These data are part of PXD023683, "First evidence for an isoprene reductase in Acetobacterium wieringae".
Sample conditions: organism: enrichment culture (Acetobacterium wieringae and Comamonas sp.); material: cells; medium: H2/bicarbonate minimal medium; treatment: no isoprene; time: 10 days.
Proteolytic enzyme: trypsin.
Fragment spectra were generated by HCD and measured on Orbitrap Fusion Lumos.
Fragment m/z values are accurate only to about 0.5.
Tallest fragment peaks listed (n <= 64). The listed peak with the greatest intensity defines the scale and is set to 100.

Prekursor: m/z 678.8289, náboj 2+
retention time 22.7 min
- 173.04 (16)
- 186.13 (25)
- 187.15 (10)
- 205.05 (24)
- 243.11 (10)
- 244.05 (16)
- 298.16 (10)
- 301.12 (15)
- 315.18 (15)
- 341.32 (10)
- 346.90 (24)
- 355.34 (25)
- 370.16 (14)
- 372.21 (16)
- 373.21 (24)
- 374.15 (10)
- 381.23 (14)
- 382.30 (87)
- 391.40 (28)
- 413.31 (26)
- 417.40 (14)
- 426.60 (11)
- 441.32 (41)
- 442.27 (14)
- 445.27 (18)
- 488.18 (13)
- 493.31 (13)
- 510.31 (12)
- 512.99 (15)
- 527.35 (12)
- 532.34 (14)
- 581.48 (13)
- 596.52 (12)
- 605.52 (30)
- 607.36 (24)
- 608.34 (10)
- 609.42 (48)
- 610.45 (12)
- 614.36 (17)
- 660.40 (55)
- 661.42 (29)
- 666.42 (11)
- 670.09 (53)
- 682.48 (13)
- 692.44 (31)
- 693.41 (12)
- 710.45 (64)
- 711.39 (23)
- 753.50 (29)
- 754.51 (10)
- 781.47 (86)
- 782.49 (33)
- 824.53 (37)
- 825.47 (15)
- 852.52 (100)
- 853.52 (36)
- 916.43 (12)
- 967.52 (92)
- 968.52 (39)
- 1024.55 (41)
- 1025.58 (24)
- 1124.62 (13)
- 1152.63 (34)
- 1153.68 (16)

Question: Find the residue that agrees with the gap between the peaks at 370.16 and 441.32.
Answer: Taking the difference yields 71.16, in agreement with alanine (A), residue mass 71.04.

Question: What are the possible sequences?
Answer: RVNAPATAADGQGE
Match probability: 99%
Other possibilities: none

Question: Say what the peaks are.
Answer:
  205.05 y_2
  315.18 y_3-H2O
  370.16 b_3
  372.21 y_4-H2O
  373.21 y_4-NH3
  391.40 b_8++
  413.31 a_4
  441.32 b_4
  442.27 b_4 13C
  488.18 y_5-NH3
  510.31 a_5
  512.99 b_11++
  581.48 a_6
  605.52 b_13++
  609.42 b_6
  610.45 b_6 13C
  670.09 prec-H2O++
  682.48 a_7
  692.44 b_7-H2O
  710.45 b_7
  711.39 b_7 13C
  753.50 a_8
  781.47 b_8
  782.49 b_8 13C
  852.52 b_9
  853.52 b_9 13C
  916.43 y_10
  967.52 b_10
  968.52 b_10 13C
  1024.55 b_11
  1025.58 b_11 13C
  1124.62 a_12
  1152.63 b_12
  1153.68 b_12 13C

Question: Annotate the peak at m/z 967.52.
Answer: That's b_10 at m/z 967.52, in other words the first 10 residues (RVNAPATAAD), charge 1+.